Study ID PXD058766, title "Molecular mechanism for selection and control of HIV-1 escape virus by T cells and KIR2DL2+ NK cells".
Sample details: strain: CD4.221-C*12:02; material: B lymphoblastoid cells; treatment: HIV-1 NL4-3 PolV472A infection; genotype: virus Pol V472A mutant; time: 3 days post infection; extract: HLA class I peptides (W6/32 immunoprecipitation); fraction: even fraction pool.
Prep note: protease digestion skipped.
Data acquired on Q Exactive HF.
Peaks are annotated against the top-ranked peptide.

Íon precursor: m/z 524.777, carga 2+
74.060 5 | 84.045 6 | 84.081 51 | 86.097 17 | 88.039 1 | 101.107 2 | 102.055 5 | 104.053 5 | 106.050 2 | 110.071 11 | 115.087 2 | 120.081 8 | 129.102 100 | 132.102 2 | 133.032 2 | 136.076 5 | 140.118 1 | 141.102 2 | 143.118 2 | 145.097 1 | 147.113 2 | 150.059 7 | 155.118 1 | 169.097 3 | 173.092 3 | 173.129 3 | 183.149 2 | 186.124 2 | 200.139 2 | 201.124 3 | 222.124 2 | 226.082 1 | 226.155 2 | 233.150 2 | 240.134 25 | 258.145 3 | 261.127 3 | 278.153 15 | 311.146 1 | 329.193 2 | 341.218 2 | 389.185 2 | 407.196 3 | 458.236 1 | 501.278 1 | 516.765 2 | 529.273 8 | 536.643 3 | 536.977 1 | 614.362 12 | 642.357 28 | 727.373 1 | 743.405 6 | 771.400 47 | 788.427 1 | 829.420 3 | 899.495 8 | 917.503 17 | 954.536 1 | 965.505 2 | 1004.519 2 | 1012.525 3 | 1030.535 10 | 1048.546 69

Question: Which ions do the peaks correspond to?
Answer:
1048.55: precursor
84.08: immonium K-NH3
771.40: b7
642.36: b6
86.10: immonium L/I
278.15: y2
614.36: a6
899.50: b8
529.27: b5
150.06: y1
743.41: a7
84.05: immonium E-H2O
104.05: immonium M
102.06: immonium E
74.06: a1
173.09: b2
261.13: y2-NH3
407.20: y3
389.19: y3-H2O
101.11: immonium K
329.19: b3
458.24: b4
501.28: a5
145.10: a2

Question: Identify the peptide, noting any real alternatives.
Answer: TAREAIEKM
P(correct): 99%
Other candidates: -

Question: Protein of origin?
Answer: Transcription factor IIIB 90 kDa subunit (BRF1, Q92994, Homo sapiens), residues 520 to 528.

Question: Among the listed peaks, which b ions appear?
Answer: b2, b3, b4, b5, b6, b7 and b8.